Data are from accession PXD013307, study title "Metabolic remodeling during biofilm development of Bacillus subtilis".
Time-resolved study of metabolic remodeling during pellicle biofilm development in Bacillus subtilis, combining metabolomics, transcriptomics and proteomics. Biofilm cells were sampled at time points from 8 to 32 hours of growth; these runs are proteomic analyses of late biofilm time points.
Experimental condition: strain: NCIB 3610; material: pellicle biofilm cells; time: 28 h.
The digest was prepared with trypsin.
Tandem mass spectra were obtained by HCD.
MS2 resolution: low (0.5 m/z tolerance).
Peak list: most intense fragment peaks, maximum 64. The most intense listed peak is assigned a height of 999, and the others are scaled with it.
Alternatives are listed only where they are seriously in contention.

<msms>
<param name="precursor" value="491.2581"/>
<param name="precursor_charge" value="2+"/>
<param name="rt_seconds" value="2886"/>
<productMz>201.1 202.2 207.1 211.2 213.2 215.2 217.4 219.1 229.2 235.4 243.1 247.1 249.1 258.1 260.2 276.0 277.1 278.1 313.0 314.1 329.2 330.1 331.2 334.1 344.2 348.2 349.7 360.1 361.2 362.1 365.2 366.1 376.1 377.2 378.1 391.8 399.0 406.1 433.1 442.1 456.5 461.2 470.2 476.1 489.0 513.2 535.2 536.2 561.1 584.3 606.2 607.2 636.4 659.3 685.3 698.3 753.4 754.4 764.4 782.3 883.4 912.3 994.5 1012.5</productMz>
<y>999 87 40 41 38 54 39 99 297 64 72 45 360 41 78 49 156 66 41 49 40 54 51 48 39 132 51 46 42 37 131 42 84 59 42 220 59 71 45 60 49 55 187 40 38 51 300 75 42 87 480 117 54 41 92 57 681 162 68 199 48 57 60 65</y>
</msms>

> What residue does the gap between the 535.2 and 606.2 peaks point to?
Measured gap 71.0 versus residue mass 71.0: a match to alanine (A).

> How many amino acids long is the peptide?
Its length is 9 residues.

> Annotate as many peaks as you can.
ion	m/z
y2	278.1
y3	365.2
y5	535.2
y6	606.2
y7	753.4
b2	229.2
b3	376.1
y4-17	461.2
b2-18	211.2
a2	201.1
a3 or y3-17	348.2
y3+i	366.1
y5+i	536.2
y6+i	607.2
y7+i	754.4

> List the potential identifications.
#1 DLFAGLSMK 99%

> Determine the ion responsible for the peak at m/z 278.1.
m/z: 278.1 | Ion: y2 | Description: the last 2 residues (MK), charge 1+

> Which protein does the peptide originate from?
HTH-type transcriptional activator mta (mta, P71039), residues 118 to 126.

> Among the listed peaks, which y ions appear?
y2, y3, y5, y6 and y7.

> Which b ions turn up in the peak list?
b2 and b3.